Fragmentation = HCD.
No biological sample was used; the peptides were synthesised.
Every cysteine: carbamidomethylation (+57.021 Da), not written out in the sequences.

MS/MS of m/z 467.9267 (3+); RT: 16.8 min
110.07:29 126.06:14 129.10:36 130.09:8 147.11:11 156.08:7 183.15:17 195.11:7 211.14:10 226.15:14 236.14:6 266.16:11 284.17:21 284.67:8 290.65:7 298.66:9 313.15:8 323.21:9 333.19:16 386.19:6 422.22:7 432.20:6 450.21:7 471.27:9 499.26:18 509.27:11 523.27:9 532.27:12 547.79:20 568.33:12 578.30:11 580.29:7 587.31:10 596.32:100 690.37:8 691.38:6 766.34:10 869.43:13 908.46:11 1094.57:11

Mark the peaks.
147.11: y1 +K, 284.17: y2 +H, 499.26: y4 +SQ, 596.32: y5 +P, 298.66: y5++, 869.43: y7 +CL, 1094.57: y9 +PK, 547.79: y9++, 211.14: b2 +IP, 129.10: y1-H2O, 130.09: y1-NH3, 266.16: y2-H2O, 578.30: y5-H2O, 691.38: y6-H2O, 587.31: y10-H2O++, 183.15: a2, 195.11: int. PP, 226.15: int. PK, 313.15: int. PSQ, 323.21: int. PPK, 386.19: int. PKC, 450.21: int. PSQH, 580.29: int. PPPKC, 110.07: immonium H

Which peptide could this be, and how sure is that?
IPPPKCLPSQHK (99%)

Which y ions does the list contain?
y1, y2, y4, y5, y7 and y9.

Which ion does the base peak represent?
m/z 596.32 = y5; the last 5 residues (PSQHK), charge 1+.